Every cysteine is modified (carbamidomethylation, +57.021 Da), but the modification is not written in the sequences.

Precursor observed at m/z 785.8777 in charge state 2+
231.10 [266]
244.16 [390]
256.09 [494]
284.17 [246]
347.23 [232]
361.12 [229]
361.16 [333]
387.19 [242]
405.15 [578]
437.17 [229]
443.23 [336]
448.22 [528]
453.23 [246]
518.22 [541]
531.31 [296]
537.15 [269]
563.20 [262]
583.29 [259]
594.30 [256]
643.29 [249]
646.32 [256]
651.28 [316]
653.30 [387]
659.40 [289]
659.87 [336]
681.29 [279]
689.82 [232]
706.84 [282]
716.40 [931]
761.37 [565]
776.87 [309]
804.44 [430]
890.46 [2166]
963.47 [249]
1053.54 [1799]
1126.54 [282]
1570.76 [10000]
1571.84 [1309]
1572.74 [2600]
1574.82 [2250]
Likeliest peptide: GTDMLYSSGTTGRPK
ID confidence: near certain
Mods: none; Molecular formula: C65H107N19O24S; Calculated mass: 1569.7457 Da; Matched intensity: 27%; Species: Caulobacter vibrioides; Order taken from the database: G1-T2, D3-M4, T10-R13, P14-K15
Fragment ions: 244.16 y_2; 256.09 b_3-H2O; 405.15 b_4; 518.22 b_5; 653.30 a_6; 659.40 y_6; 681.29 b_6; 706.84 y_13^2; 716.40 y_7; 776.87 precursor-H2O^2; 890.46 y_9; 1053.54 y_10

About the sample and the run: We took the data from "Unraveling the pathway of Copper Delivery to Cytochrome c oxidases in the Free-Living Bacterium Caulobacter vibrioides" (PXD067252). Sample origin: Caulobacter vibrioides NA1000. Sample conditions: strain: NA1000; material: whole cells. Protein cleavage by trypsin. Spectrometer: timsTOF Pro.